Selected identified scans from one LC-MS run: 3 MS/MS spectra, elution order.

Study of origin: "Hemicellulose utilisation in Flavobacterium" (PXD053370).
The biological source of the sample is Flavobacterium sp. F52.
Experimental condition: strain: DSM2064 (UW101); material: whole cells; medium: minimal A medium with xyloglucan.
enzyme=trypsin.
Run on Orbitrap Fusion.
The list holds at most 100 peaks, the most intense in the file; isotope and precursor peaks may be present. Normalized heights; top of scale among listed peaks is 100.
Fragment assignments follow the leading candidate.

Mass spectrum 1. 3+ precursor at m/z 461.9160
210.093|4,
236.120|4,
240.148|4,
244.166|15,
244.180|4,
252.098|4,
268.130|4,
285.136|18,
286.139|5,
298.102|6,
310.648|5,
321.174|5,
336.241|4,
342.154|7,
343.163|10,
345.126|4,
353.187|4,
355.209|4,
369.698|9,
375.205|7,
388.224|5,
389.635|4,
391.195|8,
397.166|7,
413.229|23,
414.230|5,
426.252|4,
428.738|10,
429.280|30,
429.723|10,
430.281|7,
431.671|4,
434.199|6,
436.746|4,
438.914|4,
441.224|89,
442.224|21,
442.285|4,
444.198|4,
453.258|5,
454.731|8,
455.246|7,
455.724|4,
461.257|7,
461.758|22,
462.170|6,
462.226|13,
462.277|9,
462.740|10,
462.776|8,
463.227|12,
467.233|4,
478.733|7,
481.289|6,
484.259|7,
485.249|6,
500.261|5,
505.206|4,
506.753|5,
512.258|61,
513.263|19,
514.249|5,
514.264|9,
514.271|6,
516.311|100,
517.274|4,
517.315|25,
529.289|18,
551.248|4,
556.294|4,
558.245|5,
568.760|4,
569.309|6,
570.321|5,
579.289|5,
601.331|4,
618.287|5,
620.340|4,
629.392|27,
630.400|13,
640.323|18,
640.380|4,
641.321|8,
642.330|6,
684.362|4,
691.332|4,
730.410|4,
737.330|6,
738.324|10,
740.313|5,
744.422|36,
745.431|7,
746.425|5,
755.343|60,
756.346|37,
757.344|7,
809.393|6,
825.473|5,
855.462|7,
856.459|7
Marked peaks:
244.166: y2 +PK
429.280: y4 +GK
516.311: y5 +S
629.392: y6 +L
744.422: y7 +D
436.746: y8++ +Q
285.136: b2 +HF
342.154: b3 +G
441.224: b4 +V
512.258: b5 +A
640.323: b6 +Q
755.343: b7 +D
506.753: b10++ +LSG
855.462: y8-NH3
737.330: b7-H2O
738.324: b7-NH3
413.229: a4
286.139: b2 isotope
414.230: a4 isotope
430.281: y4 isotope
442.224: b4 isotope
513.263: b5 isotope
514.264: b5 2nd isotope
514.271: b5 2nd isotope
517.315: y5 isotope
630.400: y6 isotope
641.321: b6 isotope
642.330: b6 2nd isotope
745.431: y7 isotope
756.346: b7 isotope
757.344: b7 2nd isotope
856.459: y8-NH3 isotope
Candidates:
- HFGVAQDLSGKPK: 99%

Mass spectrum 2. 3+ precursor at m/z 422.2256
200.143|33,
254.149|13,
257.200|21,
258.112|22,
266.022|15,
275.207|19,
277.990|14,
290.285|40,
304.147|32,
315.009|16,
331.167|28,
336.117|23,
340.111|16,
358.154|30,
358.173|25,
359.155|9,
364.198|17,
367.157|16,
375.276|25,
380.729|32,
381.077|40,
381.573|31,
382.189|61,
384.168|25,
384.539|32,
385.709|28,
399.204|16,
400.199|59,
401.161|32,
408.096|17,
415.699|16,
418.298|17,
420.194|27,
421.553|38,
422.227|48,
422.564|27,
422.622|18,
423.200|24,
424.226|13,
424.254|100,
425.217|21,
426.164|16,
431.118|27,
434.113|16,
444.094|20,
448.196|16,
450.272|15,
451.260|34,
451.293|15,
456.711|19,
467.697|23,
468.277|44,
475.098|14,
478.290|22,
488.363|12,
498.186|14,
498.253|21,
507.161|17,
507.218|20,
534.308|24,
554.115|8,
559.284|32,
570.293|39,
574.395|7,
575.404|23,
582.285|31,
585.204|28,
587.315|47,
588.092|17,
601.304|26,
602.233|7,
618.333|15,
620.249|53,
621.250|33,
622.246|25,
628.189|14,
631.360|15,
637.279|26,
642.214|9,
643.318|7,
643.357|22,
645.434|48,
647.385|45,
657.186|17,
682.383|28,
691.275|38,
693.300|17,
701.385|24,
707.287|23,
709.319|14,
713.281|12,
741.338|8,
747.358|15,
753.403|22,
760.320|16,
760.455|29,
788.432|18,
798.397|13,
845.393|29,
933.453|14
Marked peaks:
275.207: y2 +KK
574.395: y5 +SLV
645.434: y6 +A
760.455: y7 +D
380.729: y7++
358.154: b3 +GHY
620.249: b5 +FD
691.275: b6 +A
602.233: b5-H2O
760.320: b7-H2O
422.227: p+++
359.155: b3 isotope
422.564: p+++ isotope
621.250: b5 isotope
Candidates:
- GHYFDASLVKK: 90%

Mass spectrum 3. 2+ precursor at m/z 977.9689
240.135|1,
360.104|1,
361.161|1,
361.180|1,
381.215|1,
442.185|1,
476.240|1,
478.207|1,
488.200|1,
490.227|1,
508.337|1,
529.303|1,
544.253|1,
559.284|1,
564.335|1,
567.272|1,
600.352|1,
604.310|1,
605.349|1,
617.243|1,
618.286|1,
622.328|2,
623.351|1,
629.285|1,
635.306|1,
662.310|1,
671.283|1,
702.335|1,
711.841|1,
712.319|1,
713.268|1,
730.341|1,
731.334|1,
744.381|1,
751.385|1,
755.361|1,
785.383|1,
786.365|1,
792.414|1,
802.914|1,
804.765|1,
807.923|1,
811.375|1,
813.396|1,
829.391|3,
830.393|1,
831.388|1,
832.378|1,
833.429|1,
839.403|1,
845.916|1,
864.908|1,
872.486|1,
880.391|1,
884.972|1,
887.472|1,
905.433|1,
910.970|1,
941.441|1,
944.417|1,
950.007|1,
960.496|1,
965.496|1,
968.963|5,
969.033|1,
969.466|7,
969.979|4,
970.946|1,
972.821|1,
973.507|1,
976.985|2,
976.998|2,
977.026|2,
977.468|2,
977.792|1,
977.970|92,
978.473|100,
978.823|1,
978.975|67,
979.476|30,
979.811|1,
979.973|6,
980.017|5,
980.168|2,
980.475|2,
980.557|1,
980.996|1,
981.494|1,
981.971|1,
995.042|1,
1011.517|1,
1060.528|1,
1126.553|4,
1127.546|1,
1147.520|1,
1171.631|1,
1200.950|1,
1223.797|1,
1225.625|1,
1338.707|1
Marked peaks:
622.328: y5
751.385: y6 +E
1011.517: y8 +FL
1126.553: y9 +D
1225.625: y10 +V
1338.707: y11 +L
488.200: b4
617.243: b5 +E
829.391: b7 +LV
944.417: b8 +D
604.310: y5-H2O
240.135: b2-H2O
712.319: b6-H2O
811.375: b7-H2O
832.378: b14-H2O++
968.963: p-H2O++
969.466: p-NH3++
977.970: p++
360.104: internal DDE
830.393: b7 isotope
978.473: p++ isotope
978.975: p++ 2nd isotope
979.476: p++ 3rd isotope
Candidates:
- EKDDELVDFLESFNVR: 90%